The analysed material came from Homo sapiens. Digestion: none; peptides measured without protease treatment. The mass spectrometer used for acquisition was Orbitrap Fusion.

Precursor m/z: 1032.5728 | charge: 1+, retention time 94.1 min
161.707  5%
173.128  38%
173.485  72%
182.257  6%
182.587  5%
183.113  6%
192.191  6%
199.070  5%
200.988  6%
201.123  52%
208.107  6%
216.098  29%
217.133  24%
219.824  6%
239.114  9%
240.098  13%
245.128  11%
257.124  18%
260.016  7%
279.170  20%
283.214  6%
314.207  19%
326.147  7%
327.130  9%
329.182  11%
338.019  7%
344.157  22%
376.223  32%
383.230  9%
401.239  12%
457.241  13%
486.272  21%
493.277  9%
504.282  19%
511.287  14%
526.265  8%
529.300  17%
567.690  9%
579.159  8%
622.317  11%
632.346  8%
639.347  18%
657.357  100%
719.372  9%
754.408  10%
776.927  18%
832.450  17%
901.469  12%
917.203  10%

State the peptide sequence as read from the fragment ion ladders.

Neutral precursor mass: 1031.566 Da, from m/z 1032.5728 at charge 1+.

From a start of water plus a proton (19.018), the y ions read from the C-terminal end:
y2 279.170: +260.152 = perhaps F + L/I (order unknown)
y3 376.223: +97.053 = P
y4 504.282: +128.059 = Q
y5 632.346: +128.064 = Q
y6 719.372: +87.026 = S
y7 832.450: +113.078 = L/I
From the end of the y ladder to the whole peptide (MH+): 200.12 = perhaps L/I + S, or T + V (order unknown)

b series, reading in from the N-terminus, initial value a proton (1.007):
b2 201.123: +200.116 = perhaps L/I + S, or T + V (order unknown)
b3 314.207: +113.084 = L/I
b4 401.239: +87.032 = S
b5 529.300: +128.061 = Q
b6 657.357: +128.057 = Q
b7 754.408: +97.051 = P
b8 901.469: +147.061 = F
Remaining mass between the last b ion and MH+ - H2O: 113.09 = L/I

So far the sequence reads [gap 200.116]LSQQPFL, with masses in place of the unread parts. L is written for L/I.

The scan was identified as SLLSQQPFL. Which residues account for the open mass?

- SL: calculated 200.116, observed 200.116
The whole peptide comes to 1031.565 Da, against 1031.566 measured.

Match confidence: 99%
Fragment annotation: 173.13 -> a_2, 201.12 -> b_2, 216.10 -> int(SQ), 217.13 -> int(PF-CO), 245.13 -> int(PF), 257.12 -> int(QQ), 279.17 -> y_2, 314.21 -> b_3, 326.15 -> int(SQQ-H2O), 329.18 -> int(LSQ), 344.16 -> int(SQQ), 376.22 -> y_3, 383.23 -> b_4-H2O, 401.24 -> b_4, 457.24 -> int(LSQQ), 486.27 -> y_4-H2O, 504.28 -> y_4, 511.29 -> b_5-H2O, 529.30 -> b_5, 632.35 -> y_5, 639.35 -> b_6-H2O, 657.36 -> b_6, 719.37 -> y_6, 754.41 -> b_7, 832.45 -> y_7, 901.47 -> b_8